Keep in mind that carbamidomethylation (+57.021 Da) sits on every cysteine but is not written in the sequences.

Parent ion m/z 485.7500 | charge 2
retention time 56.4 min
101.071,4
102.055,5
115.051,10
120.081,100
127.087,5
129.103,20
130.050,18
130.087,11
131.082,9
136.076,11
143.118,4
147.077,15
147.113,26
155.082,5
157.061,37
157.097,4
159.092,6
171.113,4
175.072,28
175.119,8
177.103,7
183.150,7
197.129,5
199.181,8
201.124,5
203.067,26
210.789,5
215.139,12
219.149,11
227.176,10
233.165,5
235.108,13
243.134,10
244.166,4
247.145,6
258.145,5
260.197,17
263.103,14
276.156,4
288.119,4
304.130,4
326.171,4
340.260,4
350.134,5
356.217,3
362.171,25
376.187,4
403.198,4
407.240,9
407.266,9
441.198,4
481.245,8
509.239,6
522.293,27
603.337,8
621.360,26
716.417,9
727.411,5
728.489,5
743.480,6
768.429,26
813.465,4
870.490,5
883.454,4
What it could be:
  SDFVDFIK	firm
Chemical formula: C46H67N9O14 | Calculated monoisotopic mass: 969.4807 Da | Mass error: +4.8 ppm | Protein: Protein disulfide-isomerase (LOC116299976, A0A6P8I7L6) | Residues: 1253-1260 | Observed mass: 969.485 Da
Marked peaks:
- 147.113: y1
- 260.197: y2
- 407.266: y3
- 522.293: y4
- 621.360: y5
- 768.429: y6
- 883.454: y7
- 203.067: b2
- 350.134: b3
- 129.103: y1-H2O
- 130.087: y1-NH3
- 175.072: a2
- 219.149: internal FV-CO
- 235.108: internal DF-CO
- 247.145: internal FV
- 263.103: internal DF
- 362.171: internal DFV
- 376.187: internal DFI
- 509.239: internal FVDF
- 120.081: imm. F

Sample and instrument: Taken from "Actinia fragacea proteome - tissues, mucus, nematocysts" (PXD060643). The sample was taken from Actinia fragacea. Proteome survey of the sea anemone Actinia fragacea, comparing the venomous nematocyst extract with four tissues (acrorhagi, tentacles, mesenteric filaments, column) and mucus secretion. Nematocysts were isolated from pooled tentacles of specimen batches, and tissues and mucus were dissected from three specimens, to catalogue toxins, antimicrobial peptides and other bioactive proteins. The sample: extract: SDT buffer protein extract, trypsin digest. The proteins were cleaved with trypsin. Instrument = Q Exactive HF; fragmentation = HCD.